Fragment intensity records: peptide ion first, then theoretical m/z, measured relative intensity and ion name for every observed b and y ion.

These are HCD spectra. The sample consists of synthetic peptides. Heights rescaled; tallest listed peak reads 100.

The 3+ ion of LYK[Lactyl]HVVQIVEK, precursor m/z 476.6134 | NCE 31
147.1128 / 20 <y1>; 188.1155 / 1 <y3^2>;
239.1390 / 1 <b3^2>; 244.6576 / 1 <y4^2>;
276.1554 / 8 <y2>; 277.1547 / 4 <b2>;
307.6685 / 5 <b4^2>; 357.2027 / 3 <b5^2>;
358.2211 / 1 <y6^2>; 375.2238 / 6 <y3>;
406.7369 / 2 <b6^2>; 470.7662 / 2 <b7^2>;
477.2708 / 100 <b3>; 488.3079 / 6 <y4>;
527.3082 / 1 <b8^2>; 576.3428 / 15 <y9^2>;
576.8424 / 9 <b9^2>; 614.3297 / 7 <b4>;
616.3665 / 9 <y5>; 657.8745 / 13 <y10^2>;
713.3981 / 3 <b5>; 715.4349 / 8 <y6>;
812.4665 / 2 <b6>; 814.5033 / 5 <y7>;
940.5251 / 5 <b7>; 951.5622 / 6 <y8>;
1053.6091 / 1 <b8>; 1151.6783 / 1 <y9>;
1152.6776 / 1 <b9>

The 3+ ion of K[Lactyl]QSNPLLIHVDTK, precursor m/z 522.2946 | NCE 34
147.1128 / 45 <y1>; 248.1605 / 100 <y2>;
300.1610 / 13 <y5^2>; 314.1585 / 7 <b5^2>;
329.1819 / 45 <b2>; 356.7030 / 8 <y6^2>;
363.1874 / 20 <y3>; 416.2140 / 11 <b3>;
462.2558 / 28 <y4>; 518.3135 / 24 <y9^2>;
530.2569 / 99 <b4>; 552.3140 / 4 <b9^2>;
599.3148 / 76 <y5>; 618.8510 / 5 <y11^2>;
627.3097 / 20 <b5>; 659.3617 / 4 <b11^2>;
712.3988 / 60 <y6>; 740.3937 / 18 <b6>;
825.4828 / 73 <y7>; 853.4778 / 7 <b7>;
938.5670 / 11 <y8>; 966.5618 / 5 <b8>;
1035.6198 / 25 <y9>

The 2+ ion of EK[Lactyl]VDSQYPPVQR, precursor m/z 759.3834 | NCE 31
175.1190 / 5 <y1>; 303.1775 / 1 <y2>;
330.1660 / 4 <b2>; 402.2459 / 1 <y3>;
429.2344 / 2 <b3>; 487.7563 / 1 <y8^2>;
499.2987 / 3 <y4>; 544.2613 / 1 <b4>;
596.3515 / 10 <y5>; 608.2982 / 1 <b10^2>;
759.4148 / 100 <y6>; 922.4153 / 1 <b7>;
974.5054 / 5 <y8>; 1089.5323 / 4 <y9>;
1116.5208 / 1 <b9>; 1188.6007 / 3 <y10>

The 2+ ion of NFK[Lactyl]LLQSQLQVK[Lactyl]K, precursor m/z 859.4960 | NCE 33
147.1128 / 25 <y1>; 262.1186 / 8 <b2>;
347.2289 / 44 <y2>; 446.2973 / 21 <y3>;
452.2504 / 3 <b7^2>; 462.2347 / 100 <b3>;
574.3559 / 15 <y4>; 575.3188 / 11 <b4>;
687.4399 / 9 <y5>; 815.4985 / 4 <y6>;
902.5306 / 13 <y7>; 1030.5891 / 12 <y8>;
1143.6732 / 17 <y9>; 1256.7572 / 10 <y10>